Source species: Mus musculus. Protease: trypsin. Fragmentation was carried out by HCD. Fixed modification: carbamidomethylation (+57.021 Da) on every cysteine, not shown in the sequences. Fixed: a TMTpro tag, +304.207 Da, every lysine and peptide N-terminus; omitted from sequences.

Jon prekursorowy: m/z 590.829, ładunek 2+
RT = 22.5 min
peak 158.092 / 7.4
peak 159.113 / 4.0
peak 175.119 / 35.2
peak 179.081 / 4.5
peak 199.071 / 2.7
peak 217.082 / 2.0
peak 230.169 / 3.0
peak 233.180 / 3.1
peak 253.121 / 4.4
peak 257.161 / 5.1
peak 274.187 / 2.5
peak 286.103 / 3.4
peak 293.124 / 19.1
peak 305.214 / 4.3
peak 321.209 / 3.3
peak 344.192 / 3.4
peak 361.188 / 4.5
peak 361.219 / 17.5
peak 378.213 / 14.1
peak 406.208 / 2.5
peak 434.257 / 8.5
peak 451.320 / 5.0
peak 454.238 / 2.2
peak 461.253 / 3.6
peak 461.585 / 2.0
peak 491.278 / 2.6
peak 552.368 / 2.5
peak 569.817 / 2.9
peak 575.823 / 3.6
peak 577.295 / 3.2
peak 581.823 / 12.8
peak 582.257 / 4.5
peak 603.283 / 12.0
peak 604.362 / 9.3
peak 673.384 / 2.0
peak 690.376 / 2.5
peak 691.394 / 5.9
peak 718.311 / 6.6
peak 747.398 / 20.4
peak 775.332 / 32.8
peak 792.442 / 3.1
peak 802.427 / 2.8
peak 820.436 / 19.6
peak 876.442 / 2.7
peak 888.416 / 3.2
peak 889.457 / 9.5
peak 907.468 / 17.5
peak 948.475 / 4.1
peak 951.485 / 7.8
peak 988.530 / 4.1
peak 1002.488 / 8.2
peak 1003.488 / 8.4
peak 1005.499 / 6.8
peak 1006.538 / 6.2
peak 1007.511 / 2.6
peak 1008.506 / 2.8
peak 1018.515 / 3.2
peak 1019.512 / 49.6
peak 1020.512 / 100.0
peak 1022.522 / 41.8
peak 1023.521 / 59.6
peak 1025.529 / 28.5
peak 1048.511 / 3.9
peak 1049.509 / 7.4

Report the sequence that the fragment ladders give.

The precursor sits at m/z 590.829 with charge 2+, so the neutral mass is 1179.643 Da.

Take water plus a proton (19.018) as the start and read the y series from the C-terminus:
y1 175.119: +156.101 = R
y2 274.187: +99.068 = V
y3 361.219: +87.032 = S
y5 577.295: +216.076 = a gap that fits D + T, or E + S (order open)
y6 690.376: +113.081 = L/I
y7 747.398: +57.022 = G
Gap from the last y ion to MH+: 433.25 = E with the terminal +304.21

Beginning at a proton (1.007), read the b ions from the N-terminus:
b1 434.257: +433.250 = E with the terminal +304.21
b2 491.278: +57.021 = G
b3 604.362: +113.084 = L/I
b4 691.394: +87.032 = S
b5 820.436: +129.042 = E
b6 907.468: +87.032 = S
b7 1006.538: +99.070 = V
From the last b ion to the whole peptide (MH+, less water): 156.10 = R

The matched sequence, EGLSESVR, has a theoretical mass of 1179.642 Da. The steps do not tell L from I, so the letters chosen there are not shown by the ladders.

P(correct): 99%
Identified fragments: 175.12 is y1, 747.40 is y7, 820.44 is b5, 361.22 is y3, 907.47 is b6, 581.82 is prec-H2O++, 889.46 is b6-H2O, 604.36 is b3, 434.26 is b1, 158.09 is y1-NH3, 1006.54 is b7, 691.39 is b4, 257.16 is y2-NH3, 305.21 is cleaved tag, 988.53 is b7-H2O, 344.19 is y3-NH3, 577.30 is y5, 792.44 is a5, 802.43 is b5-H2O, 491.28 is b2, 274.19 is y2, 690.38 is y6, 673.38 is b4-H2O